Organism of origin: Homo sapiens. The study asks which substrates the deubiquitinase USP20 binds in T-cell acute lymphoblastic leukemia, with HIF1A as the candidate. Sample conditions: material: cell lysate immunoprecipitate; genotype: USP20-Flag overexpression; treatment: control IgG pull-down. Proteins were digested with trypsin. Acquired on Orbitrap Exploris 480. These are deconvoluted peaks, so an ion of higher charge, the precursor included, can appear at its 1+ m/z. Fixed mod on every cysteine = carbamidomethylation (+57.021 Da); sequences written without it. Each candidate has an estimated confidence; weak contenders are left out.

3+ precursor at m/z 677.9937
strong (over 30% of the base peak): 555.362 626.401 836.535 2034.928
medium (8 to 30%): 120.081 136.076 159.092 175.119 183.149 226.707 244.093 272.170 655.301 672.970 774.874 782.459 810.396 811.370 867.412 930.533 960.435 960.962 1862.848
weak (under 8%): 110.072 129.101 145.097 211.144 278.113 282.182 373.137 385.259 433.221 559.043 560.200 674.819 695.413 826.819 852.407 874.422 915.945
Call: NEEYTWEEDPLAGIIPR 0.99
Precursor mass error: +0.4 ppm | Matched intensity: 37% | Bonds covered: 8 of 16 | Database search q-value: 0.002 | Protein match: Kinesin-like protein KIF11 (KIF11, P52732) | Protein positions: 122-138 | Species: Homo sapiens | Measured neutral mass: 2030.959 Da | Order not shown by the fragments: N1-E2, Y4-D9, P10-L11, G13-I14
Fragment annotation:
* 136.076 = Y immonium
* 159.092 = W immonium
* 175.119 = y1
* 244.093 = b2
* 272.170 = y2
* 282.182 = internal-PLA
* 373.137 = b3
* 385.259 = y3
* 555.362 = y5
* 560.200 = internal-WEED
* 626.401 = y6
* 836.535 = y8